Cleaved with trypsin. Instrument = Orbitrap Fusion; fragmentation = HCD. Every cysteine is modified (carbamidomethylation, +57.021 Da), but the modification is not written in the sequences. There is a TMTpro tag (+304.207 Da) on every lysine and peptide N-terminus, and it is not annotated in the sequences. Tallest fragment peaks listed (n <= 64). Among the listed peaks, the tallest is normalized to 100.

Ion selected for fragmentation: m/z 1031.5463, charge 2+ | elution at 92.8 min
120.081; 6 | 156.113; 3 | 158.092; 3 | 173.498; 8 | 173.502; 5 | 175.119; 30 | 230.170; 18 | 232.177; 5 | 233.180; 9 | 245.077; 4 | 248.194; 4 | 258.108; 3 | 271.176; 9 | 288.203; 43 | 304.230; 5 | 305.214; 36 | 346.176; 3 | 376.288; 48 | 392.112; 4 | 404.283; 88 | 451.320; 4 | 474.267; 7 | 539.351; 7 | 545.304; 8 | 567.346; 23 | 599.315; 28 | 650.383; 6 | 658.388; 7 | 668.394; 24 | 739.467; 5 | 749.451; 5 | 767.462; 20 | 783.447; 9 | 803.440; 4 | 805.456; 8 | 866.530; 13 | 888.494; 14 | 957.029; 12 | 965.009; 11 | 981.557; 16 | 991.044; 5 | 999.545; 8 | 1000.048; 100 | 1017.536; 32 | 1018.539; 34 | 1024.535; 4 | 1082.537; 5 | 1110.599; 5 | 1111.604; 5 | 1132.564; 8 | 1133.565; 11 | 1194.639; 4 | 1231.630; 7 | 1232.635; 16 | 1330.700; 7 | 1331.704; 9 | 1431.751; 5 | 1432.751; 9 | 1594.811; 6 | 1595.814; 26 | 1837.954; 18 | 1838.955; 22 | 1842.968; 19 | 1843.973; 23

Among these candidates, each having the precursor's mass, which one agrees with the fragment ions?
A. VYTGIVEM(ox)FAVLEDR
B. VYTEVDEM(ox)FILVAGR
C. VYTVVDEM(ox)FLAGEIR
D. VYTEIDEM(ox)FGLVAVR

Choice C (VYTVVDEM(ox)FLAGEIR). The b and y ion matches total 5 for A, 4 for B, 13 for C and 4 for D.

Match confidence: firm
Fragment annotation: 120.081 F immonium, 158.092 y(1)-NH3, 175.119 y(1), 258.108 AGE internal, 271.176 y(2)-NH3, 288.203 y(2), 305.214 cleaved tag, 376.288 a(1), 392.112 DEM(ox) internal, 404.283 b(1), 474.267 y(4), 539.351 a(2), 545.304 y(5), 567.346 b(2), 650.383 b(3)-H2O, 658.388 y(6), 668.394 b(3), 739.467 a(4), 749.451 b(4)-H2O, 767.462 b(4), 805.456 y(7), 866.530 b(5), 888.494 y(8)-CH4SO, 981.557 b(6), 999.545 precursor-CH4SO 2+, 1017.536 y(9)-CH4SO, 1018.539 y(9)-CH4SO isotope, 1110.599 b(7), 1111.604 b(7) isotope, 1132.564 y(10)-CH4SO, 1133.565 y(10)-CH4SO isotope, 1231.630 y(11)-CH4SO, 1330.700 y(12)-CH4SO, 1331.704 y(12)-CH4SO isotope, 1431.751 y(13)-CH4SO, 1594.811 y(14)-CH4SO